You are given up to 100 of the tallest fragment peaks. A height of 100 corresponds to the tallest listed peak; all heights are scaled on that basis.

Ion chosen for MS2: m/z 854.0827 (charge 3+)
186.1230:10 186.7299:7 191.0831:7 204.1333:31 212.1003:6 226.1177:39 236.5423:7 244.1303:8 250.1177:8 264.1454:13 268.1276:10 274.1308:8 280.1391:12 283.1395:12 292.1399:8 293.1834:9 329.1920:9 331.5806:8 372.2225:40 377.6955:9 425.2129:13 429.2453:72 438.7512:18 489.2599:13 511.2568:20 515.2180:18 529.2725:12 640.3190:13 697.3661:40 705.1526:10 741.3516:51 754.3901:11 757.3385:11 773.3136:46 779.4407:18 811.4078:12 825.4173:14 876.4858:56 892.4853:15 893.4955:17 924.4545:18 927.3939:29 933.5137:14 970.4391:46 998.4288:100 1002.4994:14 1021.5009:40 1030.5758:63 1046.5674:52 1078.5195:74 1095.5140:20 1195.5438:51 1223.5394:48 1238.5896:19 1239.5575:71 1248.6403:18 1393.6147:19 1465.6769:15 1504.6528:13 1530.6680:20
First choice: GDRGENGSPGAPGAP(+15.99)GHPGPPGPVGPAGK
Confidence: 0.35
Runners-up: other - 0.65
Ion assignments: b11+ = 998.4288 | y5+ = 429.2453 | y12+ = 1030.5758 | y10+ = 876.4858 | a14+ = 1195.5438 | b14+ = 1223.5394 | b8+ = 773.3136 | a11+ = 970.4391 | y4+ = 372.2225 | internal PGA = 226.1177 | y2+ = 204.1333 | b10+ = 927.3939 | b17+ = 1530.6680 | b16+ = 1393.6147 | y10++ = 438.7512 | y9+ = 779.4407 | b5+ = 515.2180 | y11+ = 933.5137 | internal GAPG = 283.1395 | b17-NH3++ = 757.3385 | y2-H2O+ = 186.1230 | internal GHP = 292.1399

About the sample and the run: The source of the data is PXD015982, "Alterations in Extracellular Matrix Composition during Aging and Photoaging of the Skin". The biological material was derived from Homo sapiens. The digest was prepared with trypsin. The measurements used LTQ Orbitrap Velos as the mass spectrometer and HCD for fragmentation.